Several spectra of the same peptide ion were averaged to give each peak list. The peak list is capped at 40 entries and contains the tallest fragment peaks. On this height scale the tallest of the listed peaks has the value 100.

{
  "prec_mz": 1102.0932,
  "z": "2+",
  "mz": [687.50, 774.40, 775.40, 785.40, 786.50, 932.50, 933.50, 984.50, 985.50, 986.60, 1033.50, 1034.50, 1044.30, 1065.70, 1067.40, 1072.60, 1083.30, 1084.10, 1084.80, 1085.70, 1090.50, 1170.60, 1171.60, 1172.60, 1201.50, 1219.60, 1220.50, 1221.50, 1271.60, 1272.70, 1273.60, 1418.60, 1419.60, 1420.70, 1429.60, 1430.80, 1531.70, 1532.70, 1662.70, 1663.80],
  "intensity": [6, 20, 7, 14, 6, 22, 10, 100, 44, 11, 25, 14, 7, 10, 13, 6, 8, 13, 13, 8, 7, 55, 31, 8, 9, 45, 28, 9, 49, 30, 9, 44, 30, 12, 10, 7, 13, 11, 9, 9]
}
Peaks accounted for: y6 687.50, y7 774.40, y7+i 775.40, b7 785.40, b7+i 786.50, b8 932.50, b8+i 933.50, y9 984.50, y9+i 985.50, b9 1033.50, b9+i 1034.50, b10-18 1072.60, b10 1090.50, y11 1170.60, y11+i 1171.60, b11-18 1201.50, b11 1219.60, b11+i 1220.50, y12 1271.60, y12+i 1272.70, y13 1418.60, y13+i 1419.60, b13 1429.60, y14 1531.70, y14+i 1532.70, y15 1662.70, y15+i 1663.80
Hits:
- KVALEMLFTGEPISAQEALR (confidence 90%)
Protein match: Enoyl-CoA hydratase domain-containing protein 3, mitochondrial (Echdc3, Q3MIE0)
Protein positions: 197-216
Taxon: Rattus norvegicus
Stretches of unproven order: K1-E5, P12-I13, A15-R20

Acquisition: The biological material was derived from Rattus norvegicus. Frag. method: CID. Fragments were measured at unit resolution, so match them within 0.5 m/z.